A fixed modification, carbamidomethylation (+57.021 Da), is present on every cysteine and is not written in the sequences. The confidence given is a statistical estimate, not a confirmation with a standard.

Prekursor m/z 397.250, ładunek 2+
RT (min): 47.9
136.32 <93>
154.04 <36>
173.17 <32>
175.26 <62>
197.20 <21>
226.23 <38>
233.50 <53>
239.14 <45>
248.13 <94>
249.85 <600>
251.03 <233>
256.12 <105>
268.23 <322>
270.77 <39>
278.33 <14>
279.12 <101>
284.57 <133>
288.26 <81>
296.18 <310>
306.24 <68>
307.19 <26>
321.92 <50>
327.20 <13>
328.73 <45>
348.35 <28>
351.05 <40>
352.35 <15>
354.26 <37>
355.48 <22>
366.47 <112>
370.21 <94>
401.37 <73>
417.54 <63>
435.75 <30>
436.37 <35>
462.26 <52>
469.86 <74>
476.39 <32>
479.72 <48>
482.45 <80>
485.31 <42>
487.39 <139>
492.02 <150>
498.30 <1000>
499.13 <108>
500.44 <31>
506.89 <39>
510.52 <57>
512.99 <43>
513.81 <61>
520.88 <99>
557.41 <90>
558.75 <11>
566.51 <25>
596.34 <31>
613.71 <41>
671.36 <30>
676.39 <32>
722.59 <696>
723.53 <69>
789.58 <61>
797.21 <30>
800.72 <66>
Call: PVVTIHK
Reliability: tentative
Measured neutral mass: 792.485 Da
Fragment matches: 197.20: b2 | 249.85: y4^2 | 268.23: a3 | 278.33: b3-H2O | 296.18: b3 | 498.30: y4 | 499.13: y4 iso1 | 510.52: b5

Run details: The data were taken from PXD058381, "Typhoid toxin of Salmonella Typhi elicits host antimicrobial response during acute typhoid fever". The analysed material came from Homo sapiens. Experimental condition: material: blood plasma, immunodepleted of 14 abundant proteins. Proteins were subjected to digestion with trypsin. These are CID spectra acquired on LTQ Orbitrap Elite. Expect fragment mass errors of up to 0.5 m/z.